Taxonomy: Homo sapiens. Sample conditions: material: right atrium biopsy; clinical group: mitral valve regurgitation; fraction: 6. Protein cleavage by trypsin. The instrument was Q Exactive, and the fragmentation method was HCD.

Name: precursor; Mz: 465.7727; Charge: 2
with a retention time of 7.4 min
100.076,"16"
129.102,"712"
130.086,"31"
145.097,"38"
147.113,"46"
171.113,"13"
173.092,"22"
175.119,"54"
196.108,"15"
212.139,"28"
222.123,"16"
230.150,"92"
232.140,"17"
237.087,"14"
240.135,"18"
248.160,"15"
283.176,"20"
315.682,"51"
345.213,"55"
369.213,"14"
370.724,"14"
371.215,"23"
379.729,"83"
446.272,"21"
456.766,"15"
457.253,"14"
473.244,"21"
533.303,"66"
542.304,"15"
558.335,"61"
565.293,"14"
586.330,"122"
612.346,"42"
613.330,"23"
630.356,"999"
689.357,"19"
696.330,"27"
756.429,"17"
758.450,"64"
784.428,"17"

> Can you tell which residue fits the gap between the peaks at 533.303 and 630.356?
The gap is 97.053, which matches proline (P), residue mass 97.053.

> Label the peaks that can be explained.
y1 175.119
y4 446.272
y5 533.303
y6 630.356
y6^2+ 315.682
y7 758.450
y7^2+ 379.729
b2 173.092
b8 756.429
y6-H2O 612.346
y6-NH3 613.330
y7-H2O^2+ 370.724
y7-NH3^2+ 371.215
b3-H2O 283.176
a2 145.097
precursor-H2O^2+ 456.766
precursor-NH3^2+ 457.253
int. TK-H2O 212.139
int. TK 230.150
int. PSAL 369.213

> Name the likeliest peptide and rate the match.
ATKPSALSR (confidence 99%)